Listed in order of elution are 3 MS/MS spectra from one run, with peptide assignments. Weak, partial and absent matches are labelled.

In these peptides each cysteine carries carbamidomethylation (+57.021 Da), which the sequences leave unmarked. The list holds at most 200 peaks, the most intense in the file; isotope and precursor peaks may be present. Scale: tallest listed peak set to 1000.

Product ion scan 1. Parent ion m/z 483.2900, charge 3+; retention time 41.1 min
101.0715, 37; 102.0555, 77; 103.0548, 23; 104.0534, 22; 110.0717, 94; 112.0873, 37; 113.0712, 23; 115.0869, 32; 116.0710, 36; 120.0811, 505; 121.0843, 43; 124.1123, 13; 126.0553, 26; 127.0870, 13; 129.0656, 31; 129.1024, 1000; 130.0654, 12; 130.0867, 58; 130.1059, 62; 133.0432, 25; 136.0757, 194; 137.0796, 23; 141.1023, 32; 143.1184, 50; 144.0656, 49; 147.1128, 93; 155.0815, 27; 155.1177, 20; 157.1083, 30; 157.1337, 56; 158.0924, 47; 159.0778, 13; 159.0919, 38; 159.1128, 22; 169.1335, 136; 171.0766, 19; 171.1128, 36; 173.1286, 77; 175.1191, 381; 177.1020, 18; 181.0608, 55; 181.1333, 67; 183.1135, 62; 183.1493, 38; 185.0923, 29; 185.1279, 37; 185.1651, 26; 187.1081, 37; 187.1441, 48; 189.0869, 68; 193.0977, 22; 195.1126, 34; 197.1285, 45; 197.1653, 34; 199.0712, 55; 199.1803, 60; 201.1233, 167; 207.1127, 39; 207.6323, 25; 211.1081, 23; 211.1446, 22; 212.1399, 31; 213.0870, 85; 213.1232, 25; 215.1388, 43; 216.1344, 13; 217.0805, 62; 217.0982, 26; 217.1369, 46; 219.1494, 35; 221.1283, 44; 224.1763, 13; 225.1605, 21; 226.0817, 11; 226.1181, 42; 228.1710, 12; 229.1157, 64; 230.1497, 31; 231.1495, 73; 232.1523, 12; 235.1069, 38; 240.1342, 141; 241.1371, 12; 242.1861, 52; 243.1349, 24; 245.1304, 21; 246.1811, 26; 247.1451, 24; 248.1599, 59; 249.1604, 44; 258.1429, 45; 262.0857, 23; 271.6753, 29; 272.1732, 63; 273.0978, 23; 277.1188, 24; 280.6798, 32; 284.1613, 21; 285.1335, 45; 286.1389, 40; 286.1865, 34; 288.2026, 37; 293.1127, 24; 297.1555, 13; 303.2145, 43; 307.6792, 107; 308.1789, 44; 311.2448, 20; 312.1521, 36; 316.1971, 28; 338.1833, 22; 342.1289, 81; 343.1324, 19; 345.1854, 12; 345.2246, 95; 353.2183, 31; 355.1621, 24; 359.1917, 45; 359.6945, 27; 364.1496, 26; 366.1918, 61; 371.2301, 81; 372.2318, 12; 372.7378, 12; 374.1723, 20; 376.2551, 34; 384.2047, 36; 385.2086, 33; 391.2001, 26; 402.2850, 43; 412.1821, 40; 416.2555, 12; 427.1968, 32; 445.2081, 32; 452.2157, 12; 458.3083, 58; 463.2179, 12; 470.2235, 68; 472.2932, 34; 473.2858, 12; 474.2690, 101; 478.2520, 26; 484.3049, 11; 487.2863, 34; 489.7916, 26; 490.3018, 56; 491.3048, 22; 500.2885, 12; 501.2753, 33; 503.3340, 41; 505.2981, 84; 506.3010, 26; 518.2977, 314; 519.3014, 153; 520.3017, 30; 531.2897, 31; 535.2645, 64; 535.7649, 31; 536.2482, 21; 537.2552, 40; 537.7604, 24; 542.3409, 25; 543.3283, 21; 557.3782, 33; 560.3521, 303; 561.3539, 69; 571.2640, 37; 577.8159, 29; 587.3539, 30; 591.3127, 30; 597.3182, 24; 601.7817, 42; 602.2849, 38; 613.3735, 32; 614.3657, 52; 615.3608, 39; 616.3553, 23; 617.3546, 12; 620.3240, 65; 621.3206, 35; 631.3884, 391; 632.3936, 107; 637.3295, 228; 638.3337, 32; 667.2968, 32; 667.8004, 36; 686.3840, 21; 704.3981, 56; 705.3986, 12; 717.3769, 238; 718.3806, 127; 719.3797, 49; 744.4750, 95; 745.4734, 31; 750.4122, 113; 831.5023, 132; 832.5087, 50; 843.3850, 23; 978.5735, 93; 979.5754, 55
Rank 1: LKEVFSIAGTVKR (prob. 90%)
Peaks accounted for:
| m/z | ion |
|---|---|
| 120.08 | imm F |
| 631.39 | y6+ |
| 175.12 | y1+ |
| 560.35 | y5+ |
| 240.13 | int(GTV-H2O) |
| 831.50 | y8+ |
| 632.39 | y6+ M+1 |
| 744.48 | y7+ |
| 978.57 | y9+ |
| 371.23 | b3+ |
| 102.06 | imm E |
| 561.35 | y5+ M+1 |
| 704.40 | b6+ |
| 979.58 | y9+ M+1 |
| 614.37 | y6-NH3+ |
| 242.19 | b2+ |
| 832.51 | y8+ M+1 |
| 158.09 | y1-NH3+ |
| 258.14 | int(GTV) |
| 303.21 | y2+ |
| 402.29 | y3+ |
| 121.08 | imm F M+1 |
| 503.33 | y4+ |
| 112.09 | imm R-NH3 |
| 286.19 | y2-NH3+ |
| 613.37 | y6-H2O+ |
| 280.68 | y5++ |
| 745.47 | y7+ M+1 |
| 353.22 | b3-H2O+ |
| 157.11 | y1-H2O+ |
| 271.68 | y5-H2O++ |
| 316.20 | y6++ |
| 489.79 | y9++ |
| 542.34 | y5-H2O+ |
| 225.16 | b2-NH3+ |
| 686.38 | b6-H2O+ |
| 543.33 | y5-NH3+ |
| 224.18 | b2-H2O+ |
| 372.23 | b3+ M+1 |
| 463.22 | int(EVFS) |
| 241.14 | int(GTV-H2O) M+1 |
| 705.40 | b6+ M+1 |
| 416.26 | y8++ |

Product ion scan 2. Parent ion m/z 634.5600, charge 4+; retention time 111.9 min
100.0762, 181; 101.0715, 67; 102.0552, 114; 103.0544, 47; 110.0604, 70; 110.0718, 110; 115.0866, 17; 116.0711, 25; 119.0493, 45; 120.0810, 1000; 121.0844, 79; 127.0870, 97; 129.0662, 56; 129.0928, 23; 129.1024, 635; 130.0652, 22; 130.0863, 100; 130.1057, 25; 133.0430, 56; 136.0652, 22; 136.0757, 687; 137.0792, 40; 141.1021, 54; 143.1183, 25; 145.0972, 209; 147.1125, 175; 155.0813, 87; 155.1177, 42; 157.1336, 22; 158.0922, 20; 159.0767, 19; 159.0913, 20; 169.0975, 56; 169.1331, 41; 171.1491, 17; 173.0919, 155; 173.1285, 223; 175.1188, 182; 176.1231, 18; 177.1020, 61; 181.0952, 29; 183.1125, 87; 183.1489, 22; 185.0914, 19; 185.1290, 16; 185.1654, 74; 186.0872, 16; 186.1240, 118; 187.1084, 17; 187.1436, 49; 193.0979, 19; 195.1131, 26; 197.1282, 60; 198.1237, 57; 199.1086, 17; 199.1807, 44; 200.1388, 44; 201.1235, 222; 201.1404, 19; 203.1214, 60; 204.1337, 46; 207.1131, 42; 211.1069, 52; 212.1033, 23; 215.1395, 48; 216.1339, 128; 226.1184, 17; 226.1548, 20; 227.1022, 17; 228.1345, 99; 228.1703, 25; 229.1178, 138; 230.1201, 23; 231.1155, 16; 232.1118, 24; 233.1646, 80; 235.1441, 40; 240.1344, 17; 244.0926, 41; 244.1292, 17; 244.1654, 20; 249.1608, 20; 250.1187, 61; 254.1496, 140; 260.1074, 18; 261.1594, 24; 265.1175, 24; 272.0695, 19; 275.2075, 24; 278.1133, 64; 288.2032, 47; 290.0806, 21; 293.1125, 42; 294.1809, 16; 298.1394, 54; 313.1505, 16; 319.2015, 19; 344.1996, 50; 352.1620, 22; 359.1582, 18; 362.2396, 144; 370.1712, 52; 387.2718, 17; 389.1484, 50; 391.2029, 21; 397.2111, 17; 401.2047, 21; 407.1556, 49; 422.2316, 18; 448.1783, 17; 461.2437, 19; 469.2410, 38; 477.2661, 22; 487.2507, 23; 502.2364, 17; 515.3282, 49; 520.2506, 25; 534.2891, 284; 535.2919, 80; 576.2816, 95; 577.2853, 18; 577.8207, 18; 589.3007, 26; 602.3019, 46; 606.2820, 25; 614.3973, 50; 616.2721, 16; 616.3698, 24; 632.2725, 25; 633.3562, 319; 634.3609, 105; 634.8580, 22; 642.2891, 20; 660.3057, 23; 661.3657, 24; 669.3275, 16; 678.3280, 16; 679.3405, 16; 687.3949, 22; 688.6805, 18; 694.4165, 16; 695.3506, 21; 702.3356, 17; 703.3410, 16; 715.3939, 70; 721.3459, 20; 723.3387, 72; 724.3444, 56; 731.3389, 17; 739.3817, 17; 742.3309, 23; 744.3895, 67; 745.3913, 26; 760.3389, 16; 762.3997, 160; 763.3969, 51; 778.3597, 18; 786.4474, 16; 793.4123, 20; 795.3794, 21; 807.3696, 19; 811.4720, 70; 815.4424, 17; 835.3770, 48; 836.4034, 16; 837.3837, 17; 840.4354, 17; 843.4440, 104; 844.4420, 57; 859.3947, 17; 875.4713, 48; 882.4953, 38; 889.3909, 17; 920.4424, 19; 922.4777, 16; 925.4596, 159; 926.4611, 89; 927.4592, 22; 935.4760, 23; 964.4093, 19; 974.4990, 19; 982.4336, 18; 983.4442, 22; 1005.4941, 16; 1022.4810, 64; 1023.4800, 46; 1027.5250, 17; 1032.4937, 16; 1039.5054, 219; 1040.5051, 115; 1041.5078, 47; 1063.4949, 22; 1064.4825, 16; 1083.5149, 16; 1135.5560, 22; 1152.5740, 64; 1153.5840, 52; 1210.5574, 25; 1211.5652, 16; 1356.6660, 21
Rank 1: ATVECVKDQFGFINYEVGDSKK with an M+1 precursor (prob. 75%); ATVECVKDQ[Deamidated]FGFINYEVGDSKK (prob. 10%)
Deamidation and a 13C precursor both add about 1 Da.
Peaks accounted for, assuming the first:
| m/z | ion |
|---|---|
| 120.08 | imm F |
| 136.08 | imm Y |
| 129.10 | y1-H2O+ |
| 534.29 | y5+ |
| 173.13 | int(TV-CO) |
| 201.12 | int(TV) |
| 1039.51 | y9+ |
| 145.10 | a2+ |
| 147.11 | y1+ |
| 762.40 | y7+ |
| 925.46 | y8+ |
| 173.09 | b2+ |
| 362.24 | y3+ |
| 254.15 | b3-H2O+ |
| 229.12 | int(VE) |
| 216.13 | int(SK) |
| 1040.51 | y9+ M+1 |
| 102.06 | imm E |
| 130.09 | y1-NH3+ |
| 228.13 | int(IN) |
| 926.46 | y8+ M+1 |
| 183.11 | int(TV-H2O) |
| 155.08 | b2-H2O+ |
| 233.16 | int(FI-CO) |
| 535.29 | y5+ M+1 |
| 121.08 | imm F M+1 |
| 101.07 | imm Q |
| 744.39 | y7-H2O+ |
| 1022.48 | y9-NH3+ |
| 278.11 | int(NY) |
| 250.12 | int(NY-CO) |
| 198.12 | int(SK-H2O) |
| 133.04 | imm C(cam) |
| 211.11 | int(VE-H2O) |
| 763.40 | y7+ M+1 |
| 389.15 | int(VEC) |
| 407.16 | int(NYE) |
| 1041.51 | y9+ M+2 |
| 1023.48 | y9-NH3+ M+1 |
| 200.14 | int(IN-CO) |
| 293.11 | int(YE) |
| 244.09 | int(DQ) |
| 137.08 | imm Y M+1 |
| 745.39 | y7-H2O+ M+1 |
| 228.17 | int(VK) |
| 520.25 | y9++ |
| 130.11 | y1-H2O+ M+1 |
| 232.11 | int(CV-CO) |
| 265.12 | int(YE-CO) |
| 261.16 | int(FI) |
| 275.21 | y2+ |
| 660.31 | b6+ |
| 230.12 | int(VE) M+1 |
| 477.27 | y4+ |
| 927.46 | y8+ M+2 |
| 1135.56 | y10-NH3+ |
| 290.08 | int(EC) |
| 401.20 | b4+ |
| 1356.67 | y12+ |
| 244.17 | a3+ |
| 642.29 | b6-H2O+ |
| 272.07 | int(EC-H2O) |
| 359.16 | int(VGDS) |
| 260.11 | int(CV) |
| 244.13 | int(KD) |

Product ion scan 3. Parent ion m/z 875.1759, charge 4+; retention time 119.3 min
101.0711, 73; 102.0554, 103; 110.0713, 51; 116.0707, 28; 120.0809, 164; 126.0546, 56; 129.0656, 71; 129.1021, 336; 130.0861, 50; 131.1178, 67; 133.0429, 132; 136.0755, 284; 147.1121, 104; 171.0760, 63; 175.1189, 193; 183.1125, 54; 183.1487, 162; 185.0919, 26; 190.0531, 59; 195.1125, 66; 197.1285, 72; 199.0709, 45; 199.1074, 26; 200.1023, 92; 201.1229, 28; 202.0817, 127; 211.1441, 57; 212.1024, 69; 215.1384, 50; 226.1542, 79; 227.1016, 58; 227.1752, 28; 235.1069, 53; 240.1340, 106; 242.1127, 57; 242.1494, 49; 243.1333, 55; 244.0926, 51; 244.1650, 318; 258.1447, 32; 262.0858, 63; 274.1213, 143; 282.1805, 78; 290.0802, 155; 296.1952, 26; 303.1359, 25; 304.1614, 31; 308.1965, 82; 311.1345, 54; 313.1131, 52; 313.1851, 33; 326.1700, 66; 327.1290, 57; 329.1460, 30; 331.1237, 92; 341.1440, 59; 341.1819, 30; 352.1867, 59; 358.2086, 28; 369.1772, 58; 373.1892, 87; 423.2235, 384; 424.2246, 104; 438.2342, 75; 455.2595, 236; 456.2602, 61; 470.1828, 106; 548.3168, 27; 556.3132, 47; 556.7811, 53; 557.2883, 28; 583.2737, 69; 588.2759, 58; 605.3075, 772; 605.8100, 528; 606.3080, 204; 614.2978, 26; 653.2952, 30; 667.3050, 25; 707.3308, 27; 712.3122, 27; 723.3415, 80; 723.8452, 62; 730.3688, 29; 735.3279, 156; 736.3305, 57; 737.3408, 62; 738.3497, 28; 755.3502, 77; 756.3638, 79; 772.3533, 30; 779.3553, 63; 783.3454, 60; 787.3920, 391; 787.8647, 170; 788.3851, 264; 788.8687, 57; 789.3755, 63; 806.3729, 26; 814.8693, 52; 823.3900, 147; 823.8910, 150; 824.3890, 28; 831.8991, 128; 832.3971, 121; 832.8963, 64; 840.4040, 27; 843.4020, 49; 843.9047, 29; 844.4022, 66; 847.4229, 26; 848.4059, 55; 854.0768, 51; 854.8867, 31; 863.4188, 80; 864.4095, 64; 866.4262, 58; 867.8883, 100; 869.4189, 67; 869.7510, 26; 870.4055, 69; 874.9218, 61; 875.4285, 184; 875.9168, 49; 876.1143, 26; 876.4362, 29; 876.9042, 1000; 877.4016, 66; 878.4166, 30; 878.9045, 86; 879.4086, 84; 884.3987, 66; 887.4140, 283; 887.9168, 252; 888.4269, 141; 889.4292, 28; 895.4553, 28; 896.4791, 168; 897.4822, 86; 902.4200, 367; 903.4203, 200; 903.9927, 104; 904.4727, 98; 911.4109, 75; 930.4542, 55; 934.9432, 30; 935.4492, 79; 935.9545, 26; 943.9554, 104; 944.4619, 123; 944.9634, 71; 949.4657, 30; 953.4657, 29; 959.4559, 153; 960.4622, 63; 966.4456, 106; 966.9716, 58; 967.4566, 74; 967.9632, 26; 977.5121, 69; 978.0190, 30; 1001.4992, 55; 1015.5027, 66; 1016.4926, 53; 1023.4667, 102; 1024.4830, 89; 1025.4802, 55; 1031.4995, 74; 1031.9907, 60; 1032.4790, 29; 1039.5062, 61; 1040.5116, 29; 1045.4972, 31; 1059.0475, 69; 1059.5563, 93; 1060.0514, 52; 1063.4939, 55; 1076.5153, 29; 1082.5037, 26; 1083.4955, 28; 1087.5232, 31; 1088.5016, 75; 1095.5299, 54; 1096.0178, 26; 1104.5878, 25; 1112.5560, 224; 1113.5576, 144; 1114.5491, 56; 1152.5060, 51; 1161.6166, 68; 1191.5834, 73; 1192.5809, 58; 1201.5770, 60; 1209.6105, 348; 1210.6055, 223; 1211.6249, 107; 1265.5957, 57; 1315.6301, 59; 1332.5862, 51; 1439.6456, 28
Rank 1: NSEKFEKPENEIEAQLICEPPIN[Deamidated]GSSTPNPK (prob. 99%)
Peaks accounted for:
| m/z | ion |
|---|---|
| 605.31 | y12++ |
| 605.81 | y12++ M+1 |
| 787.39 | y8+ |
| 423.22 | int(PPIN[Deamidated]) |
| 902.42 | y9+ |
| 1209.61 | y12+ |
| 129.10 | y1-H2O+ |
| 244.17 | y2+ |
| 887.41 | b15++ |
| 887.92 | b15++ M+1 |
| 455.26 | y4+ |
| 1112.56 | y11+ |
| 1210.61 | y12+ M+1 |
| 606.31 | y12++ M+2 |
| 903.42 | y9+ M+1 |
| 787.86 | b13++ |
| 120.08 | imm F |
| 735.33 | b6+ |
| 823.89 | b14++ M+1 |
| 823.39 | b14++ |
| 1113.56 | y11+ M+1 |
| 133.04 | imm C(cam) |
| 202.08 | b2+ |
| 944.46 | b16++ M+1 |
| 424.22 | int(PPIN[Deamidated]) M+1 |
| 147.11 | y1+ |
| 943.96 | b16++ |
| 102.06 | imm E |
| 331.12 | b3+ |
| 878.90 | b15-NH3++ |
| 879.41 | b15-NH3++ M+1 |
| 308.20 | int(PPI) |
| 723.34 | b12++ |
| 863.42 | b7+ |
| 226.15 | y2-H2O+ |
| 935.45 | b16-NH3++ |
| 438.23 | y4-NH3+ |
| 101.07 | imm Q |
| 944.96 | b16++ M+2 |
| 583.27 | int(PENEI) |
| 326.17 | int(PIN[Deamidated]) |
| 1015.50 | y10+ |
| 779.36 | b13-NH3++ |
| 723.85 | b12++ M+1 |
| 456.26 | y4+ M+1 |
| 341.14 | int(PEN) |
| 588.28 | b5-H2O+ |
| 736.33 | b6+ M+1 |
| 1095.53 | y11-NH3+ |
| 311.13 | int(EAQ-H2O) |
| 556.78 | y11++ |
| 313.11 | b3-H2O+ |
| 814.87 | b14-NH3++ |
| 130.09 | y1-NH3+ |
| 313.19 | int(AQL) |
| 878.42 | b15-H2O++ |
| 934.94 | b16-H2O++ |
| 341.18 | y3-NH3+ |
| 329.15 | int(EAQ) |
| 730.37 | y7+ |
| 953.47 | y18-H2O++ |
| 358.21 | y3+ |
| 824.39 | b14++ M+2 |
| 707.33 | a6+ |
| 712.31 | int(PENEIE) |
| 935.95 | b16-NH3++ M+1 |

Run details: In terms of species, the sample is from Homo sapiens. Sample conditions: strain: primary human umbilical vein endothelial cells (HUVEC); material: cells; extract: nuclear protein fraction; treatment: untreated control; method: Q Exactive, data-dependent label-free. The digesting enzyme was trypsin. Peptide fragmentation: HCD.